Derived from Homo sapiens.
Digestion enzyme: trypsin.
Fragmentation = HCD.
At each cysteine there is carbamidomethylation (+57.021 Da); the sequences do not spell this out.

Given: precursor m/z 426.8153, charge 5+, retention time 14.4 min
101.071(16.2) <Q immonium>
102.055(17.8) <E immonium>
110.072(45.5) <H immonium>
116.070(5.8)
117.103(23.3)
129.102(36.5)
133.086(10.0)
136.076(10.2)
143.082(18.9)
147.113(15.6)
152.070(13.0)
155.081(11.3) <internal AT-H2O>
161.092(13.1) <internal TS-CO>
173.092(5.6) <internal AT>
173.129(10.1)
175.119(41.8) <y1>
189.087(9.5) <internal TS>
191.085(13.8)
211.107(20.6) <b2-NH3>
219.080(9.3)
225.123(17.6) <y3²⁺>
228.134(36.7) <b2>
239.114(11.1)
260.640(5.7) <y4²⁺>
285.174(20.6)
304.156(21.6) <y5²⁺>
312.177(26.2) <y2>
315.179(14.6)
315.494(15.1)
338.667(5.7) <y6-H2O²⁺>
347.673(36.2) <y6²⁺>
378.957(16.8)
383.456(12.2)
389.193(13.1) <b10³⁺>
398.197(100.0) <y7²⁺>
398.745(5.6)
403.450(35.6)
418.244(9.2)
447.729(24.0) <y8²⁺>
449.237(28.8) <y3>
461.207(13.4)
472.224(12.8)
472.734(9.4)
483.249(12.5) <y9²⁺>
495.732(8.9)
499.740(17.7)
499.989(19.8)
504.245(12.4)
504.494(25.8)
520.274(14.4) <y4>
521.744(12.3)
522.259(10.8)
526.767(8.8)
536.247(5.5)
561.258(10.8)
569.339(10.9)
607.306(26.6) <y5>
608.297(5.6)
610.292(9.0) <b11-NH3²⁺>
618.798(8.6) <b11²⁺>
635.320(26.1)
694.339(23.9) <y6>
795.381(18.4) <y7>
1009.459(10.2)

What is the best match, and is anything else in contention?
VQATEKHQDQAVTSSAHHR (prob. 0.99)

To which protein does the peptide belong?
Centrosomal protein of 170 kDa (CEP170, Q5SW79), residues 413 to 431.

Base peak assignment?
m/z 398.197: y7²⁺, the last 7 residues (TSSAHHR), charge 2+.